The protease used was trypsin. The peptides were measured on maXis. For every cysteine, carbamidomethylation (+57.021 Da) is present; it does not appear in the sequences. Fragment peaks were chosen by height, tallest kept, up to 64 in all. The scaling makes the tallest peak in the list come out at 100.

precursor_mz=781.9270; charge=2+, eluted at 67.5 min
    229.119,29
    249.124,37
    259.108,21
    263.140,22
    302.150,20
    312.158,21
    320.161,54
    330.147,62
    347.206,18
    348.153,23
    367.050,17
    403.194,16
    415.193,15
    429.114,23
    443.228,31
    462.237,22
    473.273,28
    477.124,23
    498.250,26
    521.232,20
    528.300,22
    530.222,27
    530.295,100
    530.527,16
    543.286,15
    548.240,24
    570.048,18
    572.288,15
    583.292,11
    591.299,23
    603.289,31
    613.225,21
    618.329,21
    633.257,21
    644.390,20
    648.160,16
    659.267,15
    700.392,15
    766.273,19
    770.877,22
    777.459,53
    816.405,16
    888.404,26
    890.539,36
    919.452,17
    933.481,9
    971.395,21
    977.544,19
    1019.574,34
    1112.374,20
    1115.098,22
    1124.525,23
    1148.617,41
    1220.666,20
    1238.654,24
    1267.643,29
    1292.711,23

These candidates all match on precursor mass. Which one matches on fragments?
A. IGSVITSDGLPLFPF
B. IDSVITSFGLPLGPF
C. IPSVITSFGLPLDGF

Candidate B. Looking at matched b and y ions, we get 1 for A, 7 for B and 0 for C.

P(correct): 99%
Marked peaks: 530.295 = y5 | 320.161 = y3 | 1148.617 = y11 | 229.119 = b2 | 528.300 = b5 | 263.140 = y2 | 302.150 = y3-H2O | 700.392 = y7